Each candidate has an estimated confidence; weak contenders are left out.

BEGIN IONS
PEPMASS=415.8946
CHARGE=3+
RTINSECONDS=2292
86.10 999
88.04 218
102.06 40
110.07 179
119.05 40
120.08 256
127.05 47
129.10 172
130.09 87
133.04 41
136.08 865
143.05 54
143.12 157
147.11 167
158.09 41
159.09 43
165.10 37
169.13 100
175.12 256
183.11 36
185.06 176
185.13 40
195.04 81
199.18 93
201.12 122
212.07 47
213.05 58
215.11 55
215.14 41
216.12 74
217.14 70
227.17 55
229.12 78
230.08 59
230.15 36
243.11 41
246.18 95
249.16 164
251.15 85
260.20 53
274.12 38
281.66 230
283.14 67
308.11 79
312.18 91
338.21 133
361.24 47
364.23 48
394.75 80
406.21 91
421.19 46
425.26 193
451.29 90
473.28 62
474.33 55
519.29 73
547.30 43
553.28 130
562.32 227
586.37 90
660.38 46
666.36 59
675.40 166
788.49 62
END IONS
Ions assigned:
y1 +R 175.12
y2 +H 312.18
y3 +L 425.26
y4 +H 562.32
y4 2+ 281.66
y5 +L 675.40
y5 2+ 338.21
y6 +I 788.49
y6 2+ 394.75
y7 2+ +L 451.29
b2 +DN 230.08
y1-NH3 158.09
b2-H2O 212.07
b2-NH3 213.05
a1 88.04
int LI-CO 199.18
int DL-CO 201.12
int LI 227.17
int DL 229.12
int LH 251.15
int ILH 364.23
immonium L/I 86.10
immonium H 110.07
Top candidate: DNDLILHLHR
Conf.: firm
Precursor error: -0.5 ppm; Bonds covered: 8 of 9; Protein: Ribulose bisphosphate carboxylase large chain (rbcL, Q9TK52); Location: 289-298; Taxon: Phaeodactylum tricornutum; Measured neutral mass: 1244.662 Da

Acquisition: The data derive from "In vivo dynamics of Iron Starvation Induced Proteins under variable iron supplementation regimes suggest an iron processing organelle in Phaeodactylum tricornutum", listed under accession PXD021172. The sample was obtained from Phaeodactylum tricornutum. Sample conditions: material: cells. Cleavage enzyme: trypsin. For these measurements the instrument was Q Exactive Plus.